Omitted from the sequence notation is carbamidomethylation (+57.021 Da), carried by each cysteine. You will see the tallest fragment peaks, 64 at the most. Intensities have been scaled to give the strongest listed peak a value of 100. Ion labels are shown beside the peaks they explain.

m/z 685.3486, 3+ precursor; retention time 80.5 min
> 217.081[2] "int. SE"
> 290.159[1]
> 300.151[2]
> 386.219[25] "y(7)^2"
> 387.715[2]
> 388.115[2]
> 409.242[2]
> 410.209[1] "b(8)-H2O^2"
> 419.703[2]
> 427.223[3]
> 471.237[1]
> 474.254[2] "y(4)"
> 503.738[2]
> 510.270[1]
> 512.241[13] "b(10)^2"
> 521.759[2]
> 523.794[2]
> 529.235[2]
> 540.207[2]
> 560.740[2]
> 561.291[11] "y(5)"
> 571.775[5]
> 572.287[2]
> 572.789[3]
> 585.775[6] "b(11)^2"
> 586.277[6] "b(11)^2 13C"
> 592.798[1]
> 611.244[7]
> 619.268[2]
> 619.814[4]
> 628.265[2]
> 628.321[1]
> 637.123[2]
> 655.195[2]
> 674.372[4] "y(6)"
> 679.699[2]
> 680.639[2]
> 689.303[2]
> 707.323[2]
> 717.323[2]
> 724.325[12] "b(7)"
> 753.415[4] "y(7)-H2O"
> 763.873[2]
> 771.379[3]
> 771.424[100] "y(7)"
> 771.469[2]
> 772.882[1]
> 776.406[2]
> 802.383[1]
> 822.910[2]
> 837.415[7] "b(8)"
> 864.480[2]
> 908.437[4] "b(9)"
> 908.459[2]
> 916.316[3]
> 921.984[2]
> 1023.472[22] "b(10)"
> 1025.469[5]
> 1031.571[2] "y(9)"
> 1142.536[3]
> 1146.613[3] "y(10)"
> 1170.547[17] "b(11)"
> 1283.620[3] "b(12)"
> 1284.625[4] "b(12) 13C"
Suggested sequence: DATEHAVLADFIPISEPTK
How sure: 90%
Mods: none; Elemental formula: C92H144N22O31; Calculated monoisotopic mass: 2053.0368 Da; Mass error: -6.2 ppm; Share of listed intensity explained: 72%; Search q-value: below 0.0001; Neutral mass: 2053.024 Da; Order taken from the database: D1-V7, E16-K19

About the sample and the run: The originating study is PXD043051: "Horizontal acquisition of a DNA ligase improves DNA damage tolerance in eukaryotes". Material from Adineta vaga was analysed. Recorded for this sample: material: whole animal soluble protein extract. The digesting enzyme was trypsin. The spectra were recorded on timsTOF Pro.